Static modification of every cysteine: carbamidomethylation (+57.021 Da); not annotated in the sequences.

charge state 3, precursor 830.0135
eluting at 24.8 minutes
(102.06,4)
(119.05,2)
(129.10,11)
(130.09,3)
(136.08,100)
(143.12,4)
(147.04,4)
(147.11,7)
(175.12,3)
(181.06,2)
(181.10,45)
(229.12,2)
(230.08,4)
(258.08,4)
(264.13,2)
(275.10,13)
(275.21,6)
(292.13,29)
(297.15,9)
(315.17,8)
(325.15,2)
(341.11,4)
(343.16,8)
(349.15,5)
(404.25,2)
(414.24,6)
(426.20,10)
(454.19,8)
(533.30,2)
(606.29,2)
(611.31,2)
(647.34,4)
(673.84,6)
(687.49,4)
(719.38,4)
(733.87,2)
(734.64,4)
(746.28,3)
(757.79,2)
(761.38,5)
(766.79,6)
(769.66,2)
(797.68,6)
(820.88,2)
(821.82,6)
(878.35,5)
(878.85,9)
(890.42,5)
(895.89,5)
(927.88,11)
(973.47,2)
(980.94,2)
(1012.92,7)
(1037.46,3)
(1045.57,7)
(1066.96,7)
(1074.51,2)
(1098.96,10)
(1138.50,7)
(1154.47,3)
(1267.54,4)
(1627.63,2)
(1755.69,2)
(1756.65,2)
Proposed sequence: YQGDGIVEDDEETM[Oxidation]ENNEEKK - 0.99
Modified residues: oxidation on M14 | Elemental formula: C100H154N26O46S | Error: -1.8 ppm | Cleavages seen: 15 of 20 | Organism: Mus musculus
Ions assigned: 147.11 y1 | 275.21 y2 | 404.25 y3 | 533.30 y4 | 647.34 y5 | 761.38 y6 | 890.42 y7 | 1037.46 y8 | 1138.50 y9 | 1267.54 y10 | 1755.69 y14 | 878.35 y14++ | 927.88 y15++ | 1012.92 y17++ | 1098.96 y19++ | 292.13 b2 | 349.15 b3 | 129.10 y1-H2O | 130.09 y1-NH3 | 315.17 y5-H2O++ | 895.89 y15-CH4SO++ | 980.94 y17-CH4SO++ | 1066.96 y19-CH4SO++ | 1154.47 y20-NH3++ | 275.10 b2-NH3 | 264.13 a2 | 229.12 int VE | 230.08 int GDG | 343.16 int GDGI | 102.06 imm(E) | 136.08 imm(Y) | 878.85 y14++ 13C

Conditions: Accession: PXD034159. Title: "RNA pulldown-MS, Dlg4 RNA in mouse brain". Species: Mus musculus. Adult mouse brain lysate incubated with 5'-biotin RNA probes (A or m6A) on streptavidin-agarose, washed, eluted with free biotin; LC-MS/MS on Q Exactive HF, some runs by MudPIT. Conditions of this sample: material: brain lysate; extract: RNA pulldown eluate (biotin elution). The sample was digested using trypsin. Data were collected on Q Exactive HF.